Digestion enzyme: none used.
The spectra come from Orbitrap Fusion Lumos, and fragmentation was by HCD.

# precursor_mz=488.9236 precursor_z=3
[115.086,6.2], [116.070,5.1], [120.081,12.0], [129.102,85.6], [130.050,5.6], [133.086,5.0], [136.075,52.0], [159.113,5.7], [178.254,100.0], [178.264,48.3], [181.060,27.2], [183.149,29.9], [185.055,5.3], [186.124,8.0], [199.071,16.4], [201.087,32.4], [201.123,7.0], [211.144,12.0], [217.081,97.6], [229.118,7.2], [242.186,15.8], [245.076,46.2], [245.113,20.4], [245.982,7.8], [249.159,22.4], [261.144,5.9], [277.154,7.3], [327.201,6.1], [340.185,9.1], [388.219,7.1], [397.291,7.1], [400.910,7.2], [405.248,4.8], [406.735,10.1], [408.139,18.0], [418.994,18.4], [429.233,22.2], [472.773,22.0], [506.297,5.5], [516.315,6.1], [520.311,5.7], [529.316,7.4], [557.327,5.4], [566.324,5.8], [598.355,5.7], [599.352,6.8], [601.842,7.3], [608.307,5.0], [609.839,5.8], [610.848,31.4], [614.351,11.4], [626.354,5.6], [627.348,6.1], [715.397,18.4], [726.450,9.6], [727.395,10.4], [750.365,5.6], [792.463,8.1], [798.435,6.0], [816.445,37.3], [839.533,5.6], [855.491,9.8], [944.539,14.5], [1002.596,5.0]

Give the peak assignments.
136.075 [Y immonium]; 183.149 [internal-PI-CO]; 186.124 [internal-GK]; 201.087 [y2-H2O]; 211.144 [internal-PI]; 217.081 [a2]; 242.186 [internal-LK]; 245.076 [b2]; 249.159 [internal-YL-CO]; 277.154 [internal-YL]; 340.185 [internal-PIE]; 388.219 [internal-KTTG]; 405.248 [internal-YLK]; 408.139 [b3]; 429.233 [y4]; 472.773 [y9²⁺]; 506.297 [internal-YLKT]; 520.311 [y10-H2O²⁺]; 529.316 [y10²⁺]; 557.327 [y5]; 601.842 [y11-H2O²⁺]; 610.848 [y11²⁺]; 614.351 [y6]; 715.397 [y7]; 750.365 [b6]; 798.435 [y8-H2O]; 816.445 [y8]; 944.539 [y9]

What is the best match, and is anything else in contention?
DEYLKTTGKPIEA
Confidence: firm

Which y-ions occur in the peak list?
y4, y5, y6, y7, y8, y9, y10 and y11.

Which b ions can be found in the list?
b2, b3 and b6.

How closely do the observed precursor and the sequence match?
The theoretical m/z is 488.9242, which gives an error of -1.2 ppm.

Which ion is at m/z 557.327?
At m/z 557.327: y5, corresponding to the last 5 residues (KPIEA), charge 1+.